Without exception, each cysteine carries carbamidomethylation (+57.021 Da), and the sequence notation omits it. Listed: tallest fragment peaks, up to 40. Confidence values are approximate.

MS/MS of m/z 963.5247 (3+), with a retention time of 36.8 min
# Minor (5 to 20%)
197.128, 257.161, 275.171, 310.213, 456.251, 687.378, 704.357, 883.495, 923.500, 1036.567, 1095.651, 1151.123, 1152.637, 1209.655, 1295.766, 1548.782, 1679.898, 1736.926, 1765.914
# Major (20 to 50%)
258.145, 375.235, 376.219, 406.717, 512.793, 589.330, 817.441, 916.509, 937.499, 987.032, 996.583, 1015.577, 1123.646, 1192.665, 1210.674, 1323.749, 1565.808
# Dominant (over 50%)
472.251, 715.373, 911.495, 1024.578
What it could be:
1. SLRDSGVPVIVSIGGQNGHVVLDNVTQK | 99%
Molecular formula: C124H210N38O41; Monoisotopic mass: 2887.5516 Da; Precursor mass error: +0.2 ppm; Explained intensity: 92%; Bond coverage: 17 of 27; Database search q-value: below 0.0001; Protein match: Chitinase ChiA (chiA, A5FB63); Taxon: Flavobacterium johnsoniae; Order taken from the database: S1-D4, S5-V7, G14-N17, N24-V25, Q27-K28
Peaks accounted for: 911.495 [b9]; 715.373 [b7]; 472.251 [b4]; 1024.578 [b10]; 1123.646 [b11]; 916.509 [y8]; 376.219 [y3]; 1210.674 [b12]; 406.717 [b8^2+]; 1565.808 [y15]; 817.441 [y7]; 1192.665 [b12-H2O]; 589.330 [y5]; 258.145 [y2-NH3]; 1015.577 [y9]; 937.499 [b19^2+]; 996.583 [a10]; 512.793 [b10^2+]; 987.032 [b20^2+]; 456.251 [b9^2+]; 1209.655 [y11]; 883.495 [a9]; 704.357 [y6]; 1095.651 [a11]; 687.378 [a7]; 1036.567 [b21^2+]; 257.161 [y2-H2O]; 1765.914 [y17]; 275.171 [y2]; 1548.782 [y15-NH3]; 1679.898 [b17]; 197.128 [VP internal]; 310.213 [PVI internal]; 1736.926 [b18]; 1152.637 [y10]

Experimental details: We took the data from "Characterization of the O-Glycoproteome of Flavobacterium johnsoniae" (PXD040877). Organism: Flavobacterium johnsoniae UW101. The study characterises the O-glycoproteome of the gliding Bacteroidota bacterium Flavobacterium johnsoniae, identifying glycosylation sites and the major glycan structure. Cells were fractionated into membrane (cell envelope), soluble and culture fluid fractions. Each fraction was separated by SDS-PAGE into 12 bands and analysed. Conditions of this sample: strain: UW101; extract: SDS-PAGE gel bands, trypsin digest. Digestion was done with trypsin. MS used: Orbitrap Fusion Lumos.